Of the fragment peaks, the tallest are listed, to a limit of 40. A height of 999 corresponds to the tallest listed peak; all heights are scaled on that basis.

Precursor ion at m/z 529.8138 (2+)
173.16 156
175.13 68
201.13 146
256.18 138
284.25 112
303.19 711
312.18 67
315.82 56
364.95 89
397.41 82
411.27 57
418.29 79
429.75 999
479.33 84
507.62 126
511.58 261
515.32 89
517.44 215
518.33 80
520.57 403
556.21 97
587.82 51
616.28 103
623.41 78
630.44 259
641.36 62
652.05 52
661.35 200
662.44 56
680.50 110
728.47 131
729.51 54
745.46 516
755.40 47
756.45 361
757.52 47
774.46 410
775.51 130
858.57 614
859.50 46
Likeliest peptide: TVIDLVDKR
Confidence: 99%
Alternative assignments: none found
PTMs: none
Elemental formula: C46H83N13O15
Error: -0.1 ppm
Explained intensity: 69%
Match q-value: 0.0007
From protein: 4-hydroxy-tetrahydrodipicolinate synthase (dapA, A6QGU6)
Protein positions: 64-72
Protein's organism: Staphylococcus aureus
Observed mass: 1057.613 Da
Interpreted peaks: 175.13 (y(1)); 303.19 (y(2)); 418.29 (y(3)); 517.44 (y(4)); 630.44 (y(5)); 315.82 (y(5)²⁺); 745.46 (y(6)); 858.57 (y(7)); 429.75 (y(7)²⁺); 479.33 (y(8)²⁺); 201.13 (b(2)); 641.36 (b(6)); 756.45 (b(7)); 411.27 (b(4)-H2O); 623.41 (b(6)-H2O); 173.16 (a(2)); 728.47 (y(6)-NH3 or a(7)); 520.57 (precursor-H2O²⁺); 518.33 (y(4) isotope); 757.52 (b(7) isotope); 859.50 (y(7) isotope)

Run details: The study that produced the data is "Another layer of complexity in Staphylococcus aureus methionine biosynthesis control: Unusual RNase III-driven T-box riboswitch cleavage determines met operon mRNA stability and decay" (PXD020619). The sample comes from Staphylococcus aureus subsp. aureus str. Newman. Digestion protease: trypsin. The fragment scans are low resolution (about ±0.5 m/z).